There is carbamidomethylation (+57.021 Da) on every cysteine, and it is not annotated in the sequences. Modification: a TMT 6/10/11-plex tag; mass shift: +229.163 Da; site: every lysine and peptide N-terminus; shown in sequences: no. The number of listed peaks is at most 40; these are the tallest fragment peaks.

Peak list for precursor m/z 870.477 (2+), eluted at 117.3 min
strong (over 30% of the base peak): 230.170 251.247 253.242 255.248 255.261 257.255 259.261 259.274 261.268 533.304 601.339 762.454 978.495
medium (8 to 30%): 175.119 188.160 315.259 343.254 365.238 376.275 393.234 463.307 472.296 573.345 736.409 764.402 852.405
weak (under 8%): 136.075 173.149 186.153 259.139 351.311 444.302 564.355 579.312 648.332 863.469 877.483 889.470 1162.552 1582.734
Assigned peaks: 376.28 (y1) | 463.31 (y2) | 564.36 (y3) | 762.45 (y5) | 877.48 (y6) | 343.25 (b1) | 472.30 (b2) | 601.34 (b3) | 764.40 (b4) | 863.47 (b5) | 978.50 (b6) | 315.26 (a1) | 444.30 (a2) | 573.35 (a3) | 736.41 (a4) | 136.08 (Imm-Y) | 230.17 (tag ion)
Candidate sequences:
  LEEYVDPTTSK 99%
Formula: C72[13C]8H128N14[15N]2O26; Theoretical neutral mass: 1738.9395 Da; Intensity explained: 38%; Bond coverage: 9 of 10; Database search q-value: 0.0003

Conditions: The sample originates from Mytilus galloprovincialis. Conditions of this sample: material: oocytes; multiplexed conditions: seawater control, DMSO 1.5 M, ethylene glycol 1.5 M, each cryoprotectant with flash freezing or monitored slow freezing; fraction: 3. The protease here was trypsin. Instrument of acquisition: LTQ Orbitrap Elite.